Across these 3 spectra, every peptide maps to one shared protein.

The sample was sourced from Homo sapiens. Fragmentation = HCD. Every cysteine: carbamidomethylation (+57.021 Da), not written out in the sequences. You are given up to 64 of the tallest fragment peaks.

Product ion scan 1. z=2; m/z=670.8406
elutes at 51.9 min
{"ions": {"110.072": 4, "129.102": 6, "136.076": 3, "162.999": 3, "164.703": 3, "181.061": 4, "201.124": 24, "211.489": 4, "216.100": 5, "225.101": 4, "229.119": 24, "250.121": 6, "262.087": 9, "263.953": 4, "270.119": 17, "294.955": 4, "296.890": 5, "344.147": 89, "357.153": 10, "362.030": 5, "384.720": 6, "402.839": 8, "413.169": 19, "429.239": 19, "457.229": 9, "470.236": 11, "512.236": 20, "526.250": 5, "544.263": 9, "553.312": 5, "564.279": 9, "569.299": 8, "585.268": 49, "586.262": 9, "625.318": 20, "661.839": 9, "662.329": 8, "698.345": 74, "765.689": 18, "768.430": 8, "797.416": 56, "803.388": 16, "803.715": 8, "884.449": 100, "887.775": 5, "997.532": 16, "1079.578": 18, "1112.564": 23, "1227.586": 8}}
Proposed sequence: LDDLSVLDLSHN [0.99]
Matched peaks: 110.07 H immonium | 201.12 a2 | 229.12 b2 | 270.12 y2 | 344.15 b3 | 357.15 y3 | 457.23 b4 | 470.24 y4 | 526.25 b5-H2O | 544.26 b5 | 585.27 y5 | 625.32 b6-H2O | 661.84 precursor-H2O^2 | 662.33 precursor-NH3^2 | 698.35 y6 | 797.42 y7 | 884.45 y8 | 997.53 y9 | 1112.56 y10 | 1227.59 y11

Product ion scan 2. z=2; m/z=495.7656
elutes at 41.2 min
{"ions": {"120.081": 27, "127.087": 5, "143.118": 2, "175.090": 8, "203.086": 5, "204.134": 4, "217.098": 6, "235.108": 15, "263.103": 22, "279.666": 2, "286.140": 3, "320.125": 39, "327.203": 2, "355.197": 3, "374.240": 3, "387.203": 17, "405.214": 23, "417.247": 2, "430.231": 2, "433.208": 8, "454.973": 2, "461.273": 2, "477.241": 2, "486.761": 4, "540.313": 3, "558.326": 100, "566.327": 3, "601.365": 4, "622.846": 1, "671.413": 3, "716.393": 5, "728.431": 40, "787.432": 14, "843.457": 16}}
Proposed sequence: FDGLPSGIGK [0.99]
Matched peaks: 120.08 F immonium | 204.13 y2 | 235.11 a2 | 263.10 b2 | 279.67 y6^2 | 286.14 internal DGL | 320.13 b3 | 327.20 y7-H2O^2 | 355.20 internal GLPS | 374.24 y4 | 405.21 a4 | 433.21 b4 | 461.27 y5 | 486.76 precursor-H2O^2 | 540.31 y6-H2O | 558.33 y6 | 671.41 y7 | 728.43 y8 | 843.46 y9

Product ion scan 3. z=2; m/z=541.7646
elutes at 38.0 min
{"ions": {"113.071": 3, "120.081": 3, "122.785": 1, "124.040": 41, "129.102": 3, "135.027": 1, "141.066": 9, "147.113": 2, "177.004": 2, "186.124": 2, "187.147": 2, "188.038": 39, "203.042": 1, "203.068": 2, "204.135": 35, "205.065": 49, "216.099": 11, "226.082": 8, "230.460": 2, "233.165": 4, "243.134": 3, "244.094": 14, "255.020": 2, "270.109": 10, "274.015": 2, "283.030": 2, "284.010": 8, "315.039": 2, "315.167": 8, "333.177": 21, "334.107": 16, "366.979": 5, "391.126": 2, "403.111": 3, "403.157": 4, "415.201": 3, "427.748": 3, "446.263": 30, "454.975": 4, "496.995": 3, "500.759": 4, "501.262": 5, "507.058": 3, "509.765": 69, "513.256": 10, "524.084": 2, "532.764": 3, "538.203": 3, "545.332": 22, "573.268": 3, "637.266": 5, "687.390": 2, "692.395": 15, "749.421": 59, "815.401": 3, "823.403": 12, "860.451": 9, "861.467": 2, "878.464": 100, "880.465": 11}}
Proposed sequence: GM[+15.9949]EGFVLEGK [0.99]
Matched peaks: 120.08 F immonium | 129.10 y1-H2O | 141.07 b2-CH4SO | 147.11 y1 | 186.12 y2-H2O | 204.14 y2 | 205.07 b2 | 243.13 internal LE | 270.11 b3-CH4SO | 315.17 y3-H2O | 333.18 y3 | 334.11 b3 | 391.13 b4 | 446.26 y4 | 509.77 precursor-CH4SO^2 | 513.26 y9^2 | 532.76 precursor-H2O^2 | 538.20 b5 | 545.33 y5 | 573.27 b6-CH4SO | 637.27 b6 | 692.40 y6 | 749.42 y7 | 815.40 b8-CH4SO | 860.45 y8-H2O | 878.46 y8

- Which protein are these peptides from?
  Protein flightless-1 homolog (FLII, Q13045).

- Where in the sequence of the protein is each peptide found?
  LDDLSVLDLSHN (103-114), FDGLPSGIGK (306-315), GMEGFVLEGK (906-915).

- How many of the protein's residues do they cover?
  In residues: 32 of 1269, or 3%.